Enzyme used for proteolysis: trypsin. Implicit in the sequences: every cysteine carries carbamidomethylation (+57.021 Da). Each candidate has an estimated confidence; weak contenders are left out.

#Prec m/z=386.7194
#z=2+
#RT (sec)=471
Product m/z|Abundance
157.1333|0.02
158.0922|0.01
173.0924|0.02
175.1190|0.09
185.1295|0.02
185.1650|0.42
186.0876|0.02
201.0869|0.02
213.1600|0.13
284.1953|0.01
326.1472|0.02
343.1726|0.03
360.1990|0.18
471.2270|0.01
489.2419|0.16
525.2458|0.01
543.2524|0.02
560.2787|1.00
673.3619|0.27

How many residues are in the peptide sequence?
Peptide length = 7 residues.

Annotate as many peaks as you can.
175.12 = y1 +R, 360.20 = y3 +GQ, 489.24 = y4 +E, 560.28 = y5 +A, 673.36 = y6 +L, 213.16 = b2 +VL, 284.20 = b3 +A, 158.09 = y1-17, 343.17 = y3-17, 471.23 = y4-18, 543.25 = y5-17, 185.17 = a2, 157.13 = LA-28 internal, 173.09 = AE-28 internal, 185.13 = LA internal, 186.09 = GQ internal, 201.09 = AE internal

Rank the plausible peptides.
VLAEGQR, 0.99